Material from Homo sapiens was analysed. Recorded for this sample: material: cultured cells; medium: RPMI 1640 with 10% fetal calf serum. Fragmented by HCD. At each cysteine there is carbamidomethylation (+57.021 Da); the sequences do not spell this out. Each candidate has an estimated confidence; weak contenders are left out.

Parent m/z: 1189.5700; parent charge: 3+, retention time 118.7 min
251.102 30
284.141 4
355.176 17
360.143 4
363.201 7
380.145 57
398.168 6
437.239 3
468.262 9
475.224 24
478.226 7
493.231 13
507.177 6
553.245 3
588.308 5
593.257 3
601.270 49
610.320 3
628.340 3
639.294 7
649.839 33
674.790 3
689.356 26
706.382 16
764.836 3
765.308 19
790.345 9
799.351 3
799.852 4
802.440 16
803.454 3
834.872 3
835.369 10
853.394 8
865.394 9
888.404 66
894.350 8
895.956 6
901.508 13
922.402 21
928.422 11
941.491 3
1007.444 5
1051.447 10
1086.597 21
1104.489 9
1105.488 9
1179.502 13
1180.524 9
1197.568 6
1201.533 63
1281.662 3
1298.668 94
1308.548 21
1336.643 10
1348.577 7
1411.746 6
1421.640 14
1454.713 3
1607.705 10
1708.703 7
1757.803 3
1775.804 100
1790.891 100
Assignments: 380.145: int(SYE) | 398.168: int(PDGQ) | 475.224: y4 | 493.231: int(SYEL) | 588.308: y5 | 610.320: int(PDGQVI) | 649.839: y12++ | 689.356: y6 | 706.382: y13++ | 802.440: y7 | 895.956: y16++ | 901.508: y8 | 1086.597: y10 | 1298.668: y12 | 1411.746: y13 | 1790.891: y16
Candidates:
- FEQEMVRAAASSSPERSYELPDGQVITIGNER: probable
Chemical formula: C151H240N44O54S | Backbone bonds with an ion: 9 of 31 | Protein: Beta-actin-like protein 2 (ACTBL2, Q562R1) | Measured neutral mass: 3565.688 Da | Order not fixed by the main ion series: F1-R16, S17-E19, P21-D22, G23-Q24, G29-R32